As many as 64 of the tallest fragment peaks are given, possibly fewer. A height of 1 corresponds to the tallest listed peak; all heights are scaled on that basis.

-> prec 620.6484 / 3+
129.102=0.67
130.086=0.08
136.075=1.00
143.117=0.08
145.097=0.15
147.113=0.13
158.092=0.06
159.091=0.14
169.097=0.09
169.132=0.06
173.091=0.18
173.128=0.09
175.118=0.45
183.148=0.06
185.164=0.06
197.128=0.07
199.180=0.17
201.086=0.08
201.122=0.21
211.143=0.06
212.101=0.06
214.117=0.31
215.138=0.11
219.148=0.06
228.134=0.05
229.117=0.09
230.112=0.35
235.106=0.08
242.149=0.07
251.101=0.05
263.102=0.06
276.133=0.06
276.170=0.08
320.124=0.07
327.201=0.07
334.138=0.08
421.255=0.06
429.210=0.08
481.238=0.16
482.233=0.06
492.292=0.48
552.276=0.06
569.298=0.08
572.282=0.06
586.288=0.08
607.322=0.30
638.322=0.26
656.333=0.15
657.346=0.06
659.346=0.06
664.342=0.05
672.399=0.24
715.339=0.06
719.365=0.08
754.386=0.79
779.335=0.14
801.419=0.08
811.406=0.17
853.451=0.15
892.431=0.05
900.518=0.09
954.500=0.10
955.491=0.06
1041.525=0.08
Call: [+57.0215]-VGLGGGASYSTVFDAFVR
Match confidence: fair, 70%
Other candidates: none in contention
Annotated peaks: Y immonium at 136.075; y_6 at 754.386; a_1 at 129.102; y_4 at 492.292; y_1 at 175.118; b_2 at 214.117; y_5 at 607.322; b_8-H2O at 638.322; int TV at 201.122; y_7 at 853.451; b_8 at 656.333; y_8 at 954.500; int TV-CO at 173.128; int FDA at 334.138; y_9 at 1041.525; int FD-CO at 235.106; b_7 at 569.298; b_3 at 327.201; int FD at 263.102; y_1-NH3 at 158.092; y_3 at 421.255; int GLG at 228.134; int SY at 251.101

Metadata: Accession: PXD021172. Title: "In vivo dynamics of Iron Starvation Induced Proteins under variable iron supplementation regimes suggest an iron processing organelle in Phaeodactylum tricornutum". Organism(s): Phaeodactylum tricornutum. Recorded for this sample: material: cells. Protease: trypsin. What were the spectra measured on? Q Exactive Plus.